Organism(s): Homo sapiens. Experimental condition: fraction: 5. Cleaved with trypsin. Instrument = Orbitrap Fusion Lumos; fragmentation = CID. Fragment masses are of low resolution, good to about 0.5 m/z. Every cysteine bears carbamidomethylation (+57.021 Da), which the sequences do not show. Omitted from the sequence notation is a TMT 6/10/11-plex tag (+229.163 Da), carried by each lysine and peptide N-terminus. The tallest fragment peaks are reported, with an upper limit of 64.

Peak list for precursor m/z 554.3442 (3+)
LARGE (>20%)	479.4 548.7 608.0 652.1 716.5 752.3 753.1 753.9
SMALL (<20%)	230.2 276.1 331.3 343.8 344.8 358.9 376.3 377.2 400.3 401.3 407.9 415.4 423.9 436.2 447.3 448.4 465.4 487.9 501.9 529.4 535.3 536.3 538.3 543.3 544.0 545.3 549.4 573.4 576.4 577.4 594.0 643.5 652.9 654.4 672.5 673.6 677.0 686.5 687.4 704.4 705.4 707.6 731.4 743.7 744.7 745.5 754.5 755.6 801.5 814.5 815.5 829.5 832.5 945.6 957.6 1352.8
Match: EKLQQEAK (prob. 99%)
Theoretical neutral mass: 1660.0128 Da | Precursor mass error: -1.2 ppm | Cleavages seen: 7 of 7 | Source protein: Plectin (PLEC, Q15149) | Location: 2597-2604
Peak annotations: 331.3 -> a1 | 358.9 -> b2 2+ | 376.3 -> y1 | 415.4 -> b3 2+ | 447.3 -> y2 | 448.4 -> y2 13C | 479.4 -> b4 2+ | 543.3 -> b5 2+ | 548.7 -> precursor-H2O 3+ | 576.4 -> y3 | 577.4 -> y3 13C | 608.0 -> b6 2+ | 643.5 -> b7 2+ | 652.1 -> y7 2+ | 686.5 -> y4-H2O | 687.4 -> y4-NH3 | 704.4 -> y4 | 705.4 -> y4 13C | 716.5 -> b2 | 814.5 -> y5-H2O | 815.5 -> y5-NH3 | 829.5 -> b3 | 832.5 -> y5 | 945.6 -> y6 | 957.6 -> b4